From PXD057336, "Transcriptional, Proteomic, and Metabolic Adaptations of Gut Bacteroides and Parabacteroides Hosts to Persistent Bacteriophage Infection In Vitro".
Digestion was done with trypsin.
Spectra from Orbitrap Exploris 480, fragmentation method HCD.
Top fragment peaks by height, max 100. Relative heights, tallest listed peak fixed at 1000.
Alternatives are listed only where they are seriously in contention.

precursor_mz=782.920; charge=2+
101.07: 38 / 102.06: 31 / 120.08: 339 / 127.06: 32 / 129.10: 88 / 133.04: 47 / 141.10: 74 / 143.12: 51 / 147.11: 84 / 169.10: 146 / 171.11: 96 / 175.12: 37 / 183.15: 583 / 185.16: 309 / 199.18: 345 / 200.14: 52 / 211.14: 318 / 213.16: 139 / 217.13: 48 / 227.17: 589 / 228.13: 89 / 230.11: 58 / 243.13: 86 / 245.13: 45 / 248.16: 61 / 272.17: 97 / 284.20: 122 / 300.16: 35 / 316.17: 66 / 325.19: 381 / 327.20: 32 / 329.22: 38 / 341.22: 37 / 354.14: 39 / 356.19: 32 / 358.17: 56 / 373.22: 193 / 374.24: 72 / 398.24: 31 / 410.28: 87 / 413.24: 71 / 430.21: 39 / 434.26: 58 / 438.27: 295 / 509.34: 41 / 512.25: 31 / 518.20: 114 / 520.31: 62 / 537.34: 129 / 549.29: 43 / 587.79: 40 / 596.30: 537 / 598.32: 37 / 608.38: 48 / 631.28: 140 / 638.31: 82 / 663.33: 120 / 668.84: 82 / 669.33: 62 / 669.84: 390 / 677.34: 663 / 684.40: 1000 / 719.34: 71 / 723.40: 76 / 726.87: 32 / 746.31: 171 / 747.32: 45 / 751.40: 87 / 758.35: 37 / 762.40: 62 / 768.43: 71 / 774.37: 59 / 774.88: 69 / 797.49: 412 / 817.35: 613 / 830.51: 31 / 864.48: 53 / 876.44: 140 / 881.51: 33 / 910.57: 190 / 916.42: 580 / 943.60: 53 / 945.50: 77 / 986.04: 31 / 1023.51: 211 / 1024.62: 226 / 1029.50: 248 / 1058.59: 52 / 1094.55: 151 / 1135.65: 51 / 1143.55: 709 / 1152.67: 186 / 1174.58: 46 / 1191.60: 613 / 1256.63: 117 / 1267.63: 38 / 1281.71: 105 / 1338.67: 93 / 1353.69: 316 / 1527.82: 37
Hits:
* LLFPAFNVNDSVTK: 0.99
PTMs: none
Molecular formula: C73H113N17O21
Explained intensity: 28%
Peak annotations: immonium F 120.08; y1-H2O 129.10; y1 147.11; a2 199.18; b2 227.17; y2 248.16; internal FPA 316.17; y3-H2O 329.22; b3 374.24; y8-NH3++ 430.21; y4 434.26; y9++ 512.25; y5 549.29; y11-NH3++ 587.79; y11++ 596.30; y6 663.33; y12++ 669.84; y7 762.40; y8 876.44; y9 1023.51; y10 1094.55; y11-NH3 1174.58; y11 1191.60; y12 1338.67
Further peaks fit a co-eluting peptide: GLLEQNLLPTITPR/2 at m/z 782.96, with b2 171.11; y1 175.12; y2 272.17; b3 284.20; y3 373.22; y6 684.40; b7 768.43; y7 797.49; b8 881.51; y8 910.57; y9 1024.62; y10 1152.67; y11 1281.71